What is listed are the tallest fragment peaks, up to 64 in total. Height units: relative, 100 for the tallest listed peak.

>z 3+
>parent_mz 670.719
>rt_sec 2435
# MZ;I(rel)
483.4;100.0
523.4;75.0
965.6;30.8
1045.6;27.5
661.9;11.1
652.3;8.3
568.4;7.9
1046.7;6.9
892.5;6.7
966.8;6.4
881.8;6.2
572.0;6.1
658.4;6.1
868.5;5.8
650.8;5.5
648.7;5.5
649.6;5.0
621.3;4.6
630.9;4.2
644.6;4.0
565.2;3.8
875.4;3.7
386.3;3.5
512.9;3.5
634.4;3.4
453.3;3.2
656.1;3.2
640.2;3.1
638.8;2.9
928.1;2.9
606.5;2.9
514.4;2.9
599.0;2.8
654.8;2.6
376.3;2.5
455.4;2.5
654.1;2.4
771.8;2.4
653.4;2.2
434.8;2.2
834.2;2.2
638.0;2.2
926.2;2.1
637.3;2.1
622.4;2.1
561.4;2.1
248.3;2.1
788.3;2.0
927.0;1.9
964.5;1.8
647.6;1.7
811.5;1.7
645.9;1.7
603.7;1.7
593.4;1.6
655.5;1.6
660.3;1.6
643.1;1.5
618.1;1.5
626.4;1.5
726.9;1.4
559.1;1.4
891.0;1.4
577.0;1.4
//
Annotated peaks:
376.3	y1
434.8	y6 2+
483.4	y7 2+
523.4	b7 2+
568.4	y8 2+
572.0	b8 2+
868.5	y6
875.4	b6
965.6	y7
966.8	y7 13C
1045.6	b7
1046.7	b7 13C
Suggested sequence: (+229.16)-EPPPPQK(+42.01)PPPPNSK(+229.16)
Reliability: high, 99%
Mods: a TMT 6/10/11-plex tag on the N-terminus, acetylation on K7 and a TMT 6/10/11-plex tag on K14
Formula: C87[13C]8H150N20[15N]2O25
Monoisotopic mass: 2009.1352 Da
Share of listed intensity explained: 63%
Backbone bonds with an ion: 4 of 13
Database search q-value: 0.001
Organism: Homo sapiens

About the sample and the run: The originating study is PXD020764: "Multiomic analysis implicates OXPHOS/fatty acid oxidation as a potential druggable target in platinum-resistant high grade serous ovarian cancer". Biological source: Homo sapiens. The sample: material: cells; health: high grade serous ovarian cancer; extract: acetyl-lysine peptide enrichment (acetylome); multiplexed conditions: cell line pairs (platinum-sensitive and resistant), carboplatin 8 h, 24 h or vehicle, plus bridge channel. Proteolytic enzyme: trypsin. Which instrument and fragmentation? Orbitrap Fusion and CID. Fragments were measured at unit resolution, so match them within 0.5 m/z.